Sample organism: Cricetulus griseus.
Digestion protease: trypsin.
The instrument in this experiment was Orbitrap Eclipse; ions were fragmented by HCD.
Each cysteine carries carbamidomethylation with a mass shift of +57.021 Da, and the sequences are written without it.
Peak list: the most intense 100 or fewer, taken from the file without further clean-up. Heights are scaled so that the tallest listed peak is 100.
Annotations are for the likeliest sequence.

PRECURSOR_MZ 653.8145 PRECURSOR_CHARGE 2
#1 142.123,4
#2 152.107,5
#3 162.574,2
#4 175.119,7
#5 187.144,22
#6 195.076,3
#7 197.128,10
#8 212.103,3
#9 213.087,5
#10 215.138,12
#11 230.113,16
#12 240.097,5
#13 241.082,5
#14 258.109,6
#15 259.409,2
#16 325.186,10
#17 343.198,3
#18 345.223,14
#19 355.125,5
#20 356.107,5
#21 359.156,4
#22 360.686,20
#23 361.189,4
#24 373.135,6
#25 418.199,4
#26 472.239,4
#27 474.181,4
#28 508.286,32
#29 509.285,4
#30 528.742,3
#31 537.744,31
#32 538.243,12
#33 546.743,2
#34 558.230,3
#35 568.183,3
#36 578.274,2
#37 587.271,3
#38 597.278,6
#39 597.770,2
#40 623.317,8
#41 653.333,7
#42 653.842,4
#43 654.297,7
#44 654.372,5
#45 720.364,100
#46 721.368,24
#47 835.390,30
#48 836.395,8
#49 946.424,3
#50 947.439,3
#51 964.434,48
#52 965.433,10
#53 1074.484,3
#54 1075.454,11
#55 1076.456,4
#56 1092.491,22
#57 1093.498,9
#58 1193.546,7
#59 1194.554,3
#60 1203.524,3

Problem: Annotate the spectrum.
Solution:
mz,ion
175.12,y1
345.22,y3
508.29,y4
623.32,y5
720.36,y6
360.69,y6++
835.39,y7
418.20,y7++
964.43,y8
1092.49,y9
1193.55,y10
597.28,y10++
215.14,b2
343.20,b3
472.24,b4
587.27,b5
946.42,y8-H2O
1074.48,y9-H2O
537.74,y9-H2O++
197.13,b2-H2O
325.19,b3-H2O
187.14,a2
212.10,int TQ-H2O
213.09,int DP
230.11,int TQ
240.10,int QE-H2O
258.11,int QE
355.13,int QED-H2O
359.16,int TQE
373.14,int QED
474.18,int TQED
361.19,y6++ 13C
509.29,y4 13C
538.24,y9-H2O++ 13C
721.37,y6 13C
836.40,y7 13C
965.43,y8 13C
1093.50,y9 13C
1194.55,y10 13C

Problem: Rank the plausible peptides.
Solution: LTQEDPDYGLR
Conf.: almost certain

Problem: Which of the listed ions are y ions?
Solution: y1, y3, y4, y5, y6, y7, y8, y9 and y10.

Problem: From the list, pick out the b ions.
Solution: b2, b3, b4 and b5.

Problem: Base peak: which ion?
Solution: The m/z 720.364 peak is y6, meaning the last 6 residues (PDYGLR), charge 1+.